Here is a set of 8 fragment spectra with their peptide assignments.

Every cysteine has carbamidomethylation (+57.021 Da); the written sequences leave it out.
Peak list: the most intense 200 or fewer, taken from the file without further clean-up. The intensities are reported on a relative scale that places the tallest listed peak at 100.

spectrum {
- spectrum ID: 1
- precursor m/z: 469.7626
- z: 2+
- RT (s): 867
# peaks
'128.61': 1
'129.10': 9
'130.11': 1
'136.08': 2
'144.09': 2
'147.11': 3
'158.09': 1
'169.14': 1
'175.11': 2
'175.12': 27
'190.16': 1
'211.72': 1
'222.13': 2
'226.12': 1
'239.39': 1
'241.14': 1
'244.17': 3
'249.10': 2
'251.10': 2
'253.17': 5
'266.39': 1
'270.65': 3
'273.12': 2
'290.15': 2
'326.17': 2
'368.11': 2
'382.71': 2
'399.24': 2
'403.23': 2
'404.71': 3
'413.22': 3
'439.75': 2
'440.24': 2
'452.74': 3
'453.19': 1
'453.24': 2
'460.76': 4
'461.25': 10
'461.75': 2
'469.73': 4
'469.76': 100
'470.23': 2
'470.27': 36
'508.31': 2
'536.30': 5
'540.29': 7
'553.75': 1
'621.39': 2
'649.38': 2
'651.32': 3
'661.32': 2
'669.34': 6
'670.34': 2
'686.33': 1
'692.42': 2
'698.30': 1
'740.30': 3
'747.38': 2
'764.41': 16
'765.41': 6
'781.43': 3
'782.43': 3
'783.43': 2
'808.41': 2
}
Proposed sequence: LREHLDR, confident
Modifications: none
Species: Trichoplusia ni
Explained peaks:
158.09 → y1-NH3
175.12 → y1
253.17 → b2-NH3
270.65 → y4(2+)
273.12 → y2-NH3
290.15 → y2
326.17 → y5-H2O(2+)
382.71 → b6(2+)
399.24 → b3
403.23 → y3
404.71 → y6-NH3(2+)
413.22 → y6(2+)
460.76 → parent-H2O(2+)
461.25 → parent-NH3(2+)
461.75 → parent-NH3(2+) 13C
469.76 → parent(2+)
470.27 → parent(2+) 13C
508.31 → a4
536.30 → b4
540.29 → y4
621.39 → a5
649.38 → b5
651.32 → y5-H2O
669.34 → y5
670.34 → y5 13C
747.38 → b6-NH3
764.41 → b6
765.41 → b6 13C
808.41 → y6-NH3

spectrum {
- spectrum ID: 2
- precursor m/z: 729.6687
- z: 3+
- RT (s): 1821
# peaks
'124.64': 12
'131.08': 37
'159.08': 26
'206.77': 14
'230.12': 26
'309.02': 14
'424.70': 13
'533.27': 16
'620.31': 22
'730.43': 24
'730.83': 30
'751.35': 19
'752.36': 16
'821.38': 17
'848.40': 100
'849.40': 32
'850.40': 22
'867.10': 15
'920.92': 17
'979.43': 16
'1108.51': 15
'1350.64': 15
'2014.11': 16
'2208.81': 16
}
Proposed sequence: SAATQSPGHGSVQMPMSAEASR, probable
Modifications: none
Species: Trichoplusia ni
Explained peaks:
131.08 → a2
159.08 → b2
230.12 → b3
424.70 → y8(2+)
533.27 → y5
620.31 → y6
751.35 → y7
752.36 → y7 13C
821.38 → y16(2+)
848.40 → y8
849.40 → y8 13C
850.40 → y8 13C2
979.43 → y9
1350.64 → y13

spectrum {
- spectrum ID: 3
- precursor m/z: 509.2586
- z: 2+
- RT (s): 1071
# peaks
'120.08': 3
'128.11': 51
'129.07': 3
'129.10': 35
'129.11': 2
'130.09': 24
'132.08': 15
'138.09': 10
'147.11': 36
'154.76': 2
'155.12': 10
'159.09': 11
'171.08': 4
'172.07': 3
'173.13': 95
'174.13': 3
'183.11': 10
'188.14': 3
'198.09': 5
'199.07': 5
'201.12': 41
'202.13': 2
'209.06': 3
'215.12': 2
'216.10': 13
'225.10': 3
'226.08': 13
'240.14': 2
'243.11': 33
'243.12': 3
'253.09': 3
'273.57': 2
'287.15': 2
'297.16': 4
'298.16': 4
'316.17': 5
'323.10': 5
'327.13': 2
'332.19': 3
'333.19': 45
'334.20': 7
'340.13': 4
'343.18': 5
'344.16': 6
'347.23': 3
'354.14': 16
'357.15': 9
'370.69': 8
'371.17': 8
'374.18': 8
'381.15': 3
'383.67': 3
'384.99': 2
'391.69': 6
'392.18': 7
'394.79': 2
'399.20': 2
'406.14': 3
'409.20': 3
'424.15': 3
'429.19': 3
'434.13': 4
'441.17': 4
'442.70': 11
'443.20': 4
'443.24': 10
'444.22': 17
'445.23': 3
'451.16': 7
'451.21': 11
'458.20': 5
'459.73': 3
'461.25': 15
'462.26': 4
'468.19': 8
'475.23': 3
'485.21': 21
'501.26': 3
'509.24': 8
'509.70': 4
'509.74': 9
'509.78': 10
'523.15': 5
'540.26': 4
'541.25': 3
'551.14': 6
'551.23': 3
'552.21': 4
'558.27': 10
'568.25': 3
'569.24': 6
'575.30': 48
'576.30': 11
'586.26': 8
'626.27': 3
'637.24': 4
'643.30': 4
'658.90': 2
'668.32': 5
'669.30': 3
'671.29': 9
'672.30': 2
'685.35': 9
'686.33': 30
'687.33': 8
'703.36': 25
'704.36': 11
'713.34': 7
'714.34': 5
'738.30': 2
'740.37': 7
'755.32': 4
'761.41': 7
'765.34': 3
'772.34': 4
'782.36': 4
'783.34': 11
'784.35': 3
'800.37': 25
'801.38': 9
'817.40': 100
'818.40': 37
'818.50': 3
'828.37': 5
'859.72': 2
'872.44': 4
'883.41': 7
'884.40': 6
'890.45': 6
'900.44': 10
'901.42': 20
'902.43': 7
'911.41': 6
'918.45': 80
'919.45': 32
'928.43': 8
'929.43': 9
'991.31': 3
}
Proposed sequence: VTNQNQWK, confident
Modifications: none
Species: Trichoplusia ni
Explained peaks:
129.10 → y1-H2O
130.09 → y1-NH3
147.11 → y1
159.09 → immonium W
173.13 → a2
174.13 → a2 13C
183.11 → b2-H2O
198.09 → int TN-H2O
201.12 → b2
202.13 → b2 13C
215.12 → int NQ-CO
216.10 → int TN
243.11 → int NQ
297.16 → b3-H2O
316.17 → y2-NH3
333.19 → y2
334.20 → y2 13C
344.16 → int TNQ
357.15 → int NQN
371.17 → int QNQ
409.20 → y6(2+)
429.19 → int NQW
443.24 → y3-H2O
444.22 → y3-NH3
445.23 → y3-NH3 13C
451.21 → y7-NH3(2+)
458.20 → int TNQN
459.73 → y7(2+)
461.25 → y3
462.26 → y3 13C
485.21 → int NQNQ
558.27 → y4-NH3
575.30 → y4
576.30 → y4 13C
686.33 → y5-NH3
687.33 → y5-NH3 13C
703.36 → y5
704.36 → y5 13C
800.37 → y6-NH3
801.38 → y6-NH3 13C
817.40 → y6
818.40 → y6 13C
900.44 → y7-H2O
901.42 → y7-NH3
902.43 → y7-NH3 13C
918.45 → y7
919.45 → y7 13C

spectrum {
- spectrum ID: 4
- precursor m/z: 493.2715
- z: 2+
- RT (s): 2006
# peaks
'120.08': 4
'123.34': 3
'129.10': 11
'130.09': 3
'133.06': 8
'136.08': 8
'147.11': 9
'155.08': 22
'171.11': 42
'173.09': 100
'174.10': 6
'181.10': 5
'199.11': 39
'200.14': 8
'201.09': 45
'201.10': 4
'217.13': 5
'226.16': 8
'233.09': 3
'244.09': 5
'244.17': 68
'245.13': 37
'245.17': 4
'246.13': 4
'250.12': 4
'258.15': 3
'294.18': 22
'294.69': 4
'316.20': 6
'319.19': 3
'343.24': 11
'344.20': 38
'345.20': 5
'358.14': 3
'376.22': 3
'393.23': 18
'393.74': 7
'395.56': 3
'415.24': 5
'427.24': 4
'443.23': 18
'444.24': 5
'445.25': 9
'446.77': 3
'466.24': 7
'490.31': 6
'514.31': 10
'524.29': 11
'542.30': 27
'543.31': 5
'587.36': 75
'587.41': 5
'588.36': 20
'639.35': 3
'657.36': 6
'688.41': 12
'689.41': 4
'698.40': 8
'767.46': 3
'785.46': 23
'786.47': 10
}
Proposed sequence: AEPTPFVPK, confident
Modifications: none
Species: Trichoplusia ni
Explained peaks:
120.08 → immonium F
129.10 → y1-H2O
130.09 → y1-NH3
147.11 → y1
171.11 → int PT-CO
173.09 → a2
174.10 → a2 13C
181.10 → int PT-H2O
199.11 → int PT
201.09 → b2
217.13 → int PF-CO
226.16 → y2-H2O
244.17 → y2
245.13 → int PF
245.17 → y2 13C
246.13 → int PF 13C
294.18 → y5(2+)
294.69 → y5(2+) 13C
343.24 → y3
344.20 → int PFV
345.20 → int PFV 13C
393.23 → y7(2+)
393.74 → y7(2+) 13C
443.23 → int PTPF
444.24 → int PTPF 13C
445.25 → int TPFV
490.31 → y4
542.30 → int PTPFV
543.31 → int PTPFV 13C
587.36 → y5
588.36 → y5 13C
639.35 → int PTPFVP
688.41 → y6
689.41 → y6 13C
785.46 → y7
786.47 → y7 13C

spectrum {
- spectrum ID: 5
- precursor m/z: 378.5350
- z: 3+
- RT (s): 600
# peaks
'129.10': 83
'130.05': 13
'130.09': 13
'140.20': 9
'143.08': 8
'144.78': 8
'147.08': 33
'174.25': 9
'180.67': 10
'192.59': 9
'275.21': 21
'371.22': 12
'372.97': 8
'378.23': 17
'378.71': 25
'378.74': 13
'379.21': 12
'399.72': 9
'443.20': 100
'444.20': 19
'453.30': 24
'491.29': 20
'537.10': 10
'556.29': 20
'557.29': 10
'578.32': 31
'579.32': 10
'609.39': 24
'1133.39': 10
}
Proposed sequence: NRGDISTDKK, probable
Modifications: none
Species: Trichoplusia ni
Explained peaks:
129.10 → y1-H2O
130.09 → y1-NH3
275.21 → y2
443.20 → b4
444.20 → b4 13C
491.29 → y4
556.29 → b5
557.29 → b5 13C
578.32 → y5
579.32 → y5 13C

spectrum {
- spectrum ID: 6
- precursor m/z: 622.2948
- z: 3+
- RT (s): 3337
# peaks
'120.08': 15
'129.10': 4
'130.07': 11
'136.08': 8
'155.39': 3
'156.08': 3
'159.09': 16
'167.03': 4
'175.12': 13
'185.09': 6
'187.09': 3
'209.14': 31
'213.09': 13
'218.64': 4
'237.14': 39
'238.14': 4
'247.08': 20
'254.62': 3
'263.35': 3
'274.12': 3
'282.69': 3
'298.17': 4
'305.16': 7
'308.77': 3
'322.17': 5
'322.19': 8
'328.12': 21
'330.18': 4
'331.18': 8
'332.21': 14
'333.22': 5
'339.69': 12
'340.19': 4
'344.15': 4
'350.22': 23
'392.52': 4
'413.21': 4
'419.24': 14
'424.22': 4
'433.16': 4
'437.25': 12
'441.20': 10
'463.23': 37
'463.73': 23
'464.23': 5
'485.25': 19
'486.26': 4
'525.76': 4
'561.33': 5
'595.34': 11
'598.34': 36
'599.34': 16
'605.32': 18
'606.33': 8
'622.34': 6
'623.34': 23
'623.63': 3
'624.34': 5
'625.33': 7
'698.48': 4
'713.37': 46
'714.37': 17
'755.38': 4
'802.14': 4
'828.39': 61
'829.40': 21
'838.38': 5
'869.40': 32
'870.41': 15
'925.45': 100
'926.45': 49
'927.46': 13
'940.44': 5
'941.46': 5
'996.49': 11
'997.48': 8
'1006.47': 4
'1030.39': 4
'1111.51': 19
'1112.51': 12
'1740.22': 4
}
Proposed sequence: HVISWMDAPDDLYFR, confident
Modifications: none
Species: Trichoplusia ni
Explained peaks:
120.08 → immonium F
136.08 → immonium Y
159.09 → immonium W
175.12 → y1
185.09 → int PD-CO
209.14 → a2
213.09 → int PD
237.14 → b2
238.14 → b2 13C
247.08 → int MD
274.12 → int SW
305.16 → y2-NH3
322.19 → y2
328.12 → int PDD
332.21 → b3-H2O
333.22 → b3-H2O 13C
344.15 → int DDL
350.22 → b3
419.24 → b4-H2O
433.16 → int WMD
437.25 → b4
441.20 → int PDDL
463.23 → y7(2+)
463.73 → y7(2+) 13C
464.23 → y7(2+) 13C2
485.25 → y3
486.26 → y3 13C
598.34 → y4
599.34 → y4 13C
605.32 → b5-H2O
606.33 → b5-H2O 13C
713.37 → y5
714.37 → y5 13C
828.39 → y6
829.40 → y6 13C
869.40 → b7
870.41 → b7 13C
925.45 → y7
926.45 → y7 13C
927.46 → y7 13C2
940.44 → b8
941.46 → b8 13C
996.49 → y8
1111.51 → y9
1112.51 → y9 13C

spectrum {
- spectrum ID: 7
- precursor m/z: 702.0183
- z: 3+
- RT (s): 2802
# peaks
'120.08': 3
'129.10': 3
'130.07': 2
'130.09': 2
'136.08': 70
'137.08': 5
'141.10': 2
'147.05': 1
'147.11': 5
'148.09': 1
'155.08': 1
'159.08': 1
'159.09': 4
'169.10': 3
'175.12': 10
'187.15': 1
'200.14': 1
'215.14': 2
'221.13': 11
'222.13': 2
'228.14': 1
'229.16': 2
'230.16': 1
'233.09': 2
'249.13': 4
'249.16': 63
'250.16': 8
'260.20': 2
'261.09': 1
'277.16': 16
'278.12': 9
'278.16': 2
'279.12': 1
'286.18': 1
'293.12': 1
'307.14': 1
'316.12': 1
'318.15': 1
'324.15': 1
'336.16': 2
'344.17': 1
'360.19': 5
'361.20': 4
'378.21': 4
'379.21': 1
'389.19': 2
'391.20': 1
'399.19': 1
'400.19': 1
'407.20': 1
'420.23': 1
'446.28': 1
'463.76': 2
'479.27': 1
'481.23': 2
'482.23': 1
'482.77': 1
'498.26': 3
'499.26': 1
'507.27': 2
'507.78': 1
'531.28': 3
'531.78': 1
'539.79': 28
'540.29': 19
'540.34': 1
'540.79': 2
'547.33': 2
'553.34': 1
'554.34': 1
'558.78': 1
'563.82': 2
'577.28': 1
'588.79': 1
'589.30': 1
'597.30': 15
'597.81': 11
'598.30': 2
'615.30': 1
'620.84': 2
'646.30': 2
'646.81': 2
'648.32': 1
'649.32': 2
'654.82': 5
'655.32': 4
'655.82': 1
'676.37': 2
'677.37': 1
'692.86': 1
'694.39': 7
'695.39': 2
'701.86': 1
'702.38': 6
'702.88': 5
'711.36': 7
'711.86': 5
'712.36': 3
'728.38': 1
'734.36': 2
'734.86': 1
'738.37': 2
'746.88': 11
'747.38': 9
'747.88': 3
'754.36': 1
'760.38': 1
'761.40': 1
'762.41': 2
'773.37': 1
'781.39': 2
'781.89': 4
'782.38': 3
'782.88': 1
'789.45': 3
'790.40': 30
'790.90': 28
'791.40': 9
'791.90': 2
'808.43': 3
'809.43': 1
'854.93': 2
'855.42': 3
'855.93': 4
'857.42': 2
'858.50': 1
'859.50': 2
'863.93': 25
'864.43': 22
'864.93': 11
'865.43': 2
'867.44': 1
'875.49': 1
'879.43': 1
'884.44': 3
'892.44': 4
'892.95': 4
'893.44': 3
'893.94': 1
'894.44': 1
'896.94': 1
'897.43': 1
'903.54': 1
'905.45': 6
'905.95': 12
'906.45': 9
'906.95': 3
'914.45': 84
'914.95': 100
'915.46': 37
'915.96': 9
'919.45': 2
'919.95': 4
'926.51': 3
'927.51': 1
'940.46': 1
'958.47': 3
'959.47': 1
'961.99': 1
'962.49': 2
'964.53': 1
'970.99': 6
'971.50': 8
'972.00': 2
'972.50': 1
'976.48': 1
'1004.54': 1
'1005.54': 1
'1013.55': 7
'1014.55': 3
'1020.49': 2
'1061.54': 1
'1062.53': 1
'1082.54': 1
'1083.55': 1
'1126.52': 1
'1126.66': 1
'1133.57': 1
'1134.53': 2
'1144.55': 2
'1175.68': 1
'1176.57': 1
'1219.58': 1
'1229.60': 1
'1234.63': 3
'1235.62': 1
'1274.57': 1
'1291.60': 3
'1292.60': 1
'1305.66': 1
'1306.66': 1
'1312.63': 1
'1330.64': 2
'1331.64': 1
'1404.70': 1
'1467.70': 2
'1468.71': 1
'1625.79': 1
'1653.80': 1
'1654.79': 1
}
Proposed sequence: YITFSAIDDNRNPVHWR, confident
Modifications: none
Species: Trichoplusia ni
Explained peaks:
120.08 → immonium F
136.08 → immonium Y
137.08 → immonium Y 13C
159.08 → int SA
159.09 → immonium W
175.12 → y1
187.15 → int IT-CO
215.14 → int IT
221.13 → int TF-CO
222.13 → int TF-CO 13C
249.13 → int TF
249.16 → a2
250.16 → a2 13C
277.16 → b2
278.16 → b2 13C
318.15 → int TFS-H2O
324.15 → int HW
336.16 → int TFS
344.17 → y2-NH3
360.19 → b3-H2O
378.21 → b3
379.21 → b3 13C
407.20 → int TFSA
481.23 → y3-NH3
482.23 → y3-NH3 13C
482.77 → y7(2+)
498.26 → y3
531.28 → y8-NH3(2+)
531.78 → y8-NH3(2+) 13C
539.79 → y8(2+)
540.29 → y8(2+) 13C
540.79 → y8(2+) 13C2
588.79 → y9-NH3(2+)
597.30 → y9(2+)
597.81 → y9(2+) 13C
598.30 → y9(2+) 13C2
646.30 → y10-NH3(2+)
646.81 → y10-NH3(2+) 13C
654.82 → y10(2+)
655.32 → y10(2+) 13C
655.82 → y10(2+) 13C2
694.39 → y5
695.39 → y5 13C
711.36 → y11(2+)
711.86 → y11(2+) 13C
712.36 → y11(2+) 13C2
738.37 → y12-NH3(2+)
746.88 → y12(2+)
747.38 → y12(2+) 13C
747.88 → y12(2+) 13C2
781.39 → y13-H2O(2+)
781.89 → y13-NH3(2+)
782.38 → y13-NH3(2+) 13C
782.88 → y13-NH3(2+) 13C2
790.40 → y13(2+)
790.90 → y13(2+) 13C
791.40 → y13(2+) 13C2
791.90 → y13(2+) 13C3
808.43 → y6
809.43 → y6 13C
854.93 → y14-H2O(2+)
855.42 → y14-NH3(2+)
855.93 → y14-NH3(2+) 13C
863.93 → y14(2+)
864.43 → y14(2+) 13C
864.93 → y14(2+) 13C2
865.43 → y14(2+) 13C3
905.45 → y15-H2O(2+)
905.95 → y15-NH3(2+)
906.45 → y15-NH3(2+) 13C
906.95 → y15-NH3(2+) 13C2
914.45 → y15(2+)
914.95 → y15(2+) 13C
915.46 → y15(2+) 13C2
915.96 → y15(2+) 13C3
961.99 → y16-H2O(2+)
962.49 → y16-NH3(2+)
964.53 → y7
970.99 → y16(2+)
971.50 → y16(2+) 13C
972.00 → y16(2+) 13C2
972.50 → y16(2+) 13C3
1061.54 → y8-NH3
1176.57 → y9-NH3
1291.60 → y10-NH3
1292.60 → y10-NH3 13C
1404.70 → y11-NH3

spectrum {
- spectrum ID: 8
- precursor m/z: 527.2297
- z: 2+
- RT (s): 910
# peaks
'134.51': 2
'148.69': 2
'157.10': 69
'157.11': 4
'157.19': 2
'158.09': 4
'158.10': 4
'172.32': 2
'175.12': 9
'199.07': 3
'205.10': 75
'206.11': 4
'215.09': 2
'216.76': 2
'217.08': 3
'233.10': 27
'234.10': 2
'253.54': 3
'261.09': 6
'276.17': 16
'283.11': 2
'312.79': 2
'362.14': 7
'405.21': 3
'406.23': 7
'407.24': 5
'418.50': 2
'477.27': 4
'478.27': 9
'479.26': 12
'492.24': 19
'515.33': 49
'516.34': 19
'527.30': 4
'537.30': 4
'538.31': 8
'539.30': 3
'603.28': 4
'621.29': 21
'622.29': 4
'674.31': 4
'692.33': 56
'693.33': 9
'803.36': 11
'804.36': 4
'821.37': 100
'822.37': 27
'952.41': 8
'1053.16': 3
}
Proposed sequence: TMEAESETR, confident
Modifications: none
Species: Trichoplusia ni
Explained peaks:
158.09 → y1-NH3
175.12 → y1
199.07 → int ES-H2O
205.10 → a2
206.11 → a2 13C
215.09 → b2-H2O
217.08 → int ES
233.10 → b2
234.10 → b2 13C
261.09 → int ME
276.17 → y2
362.14 → b3
405.21 → y3
492.24 → y4
603.28 → y5-H2O
621.29 → y5
622.29 → y5 13C
674.31 → y6-H2O
692.33 → y6
693.33 → y6 13C
803.36 → y7-H2O
804.36 → y7-H2O 13C
821.37 → y7
822.37 → y7 13C
952.41 → y8

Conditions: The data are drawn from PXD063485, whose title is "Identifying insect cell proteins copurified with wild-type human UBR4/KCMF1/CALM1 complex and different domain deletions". The sample originates from Trichoplusia ni. Conditions of this sample: strain: High Five cells; material: purified recombinant human UBR4/KCMF1/CALM1 complex with copurified insect proteins; extract: HisTrap affinity and size-exclusion purification. Enzymatic digestion was performed using trypsin. These are HCD spectra acquired on Orbitrap Exploris 480.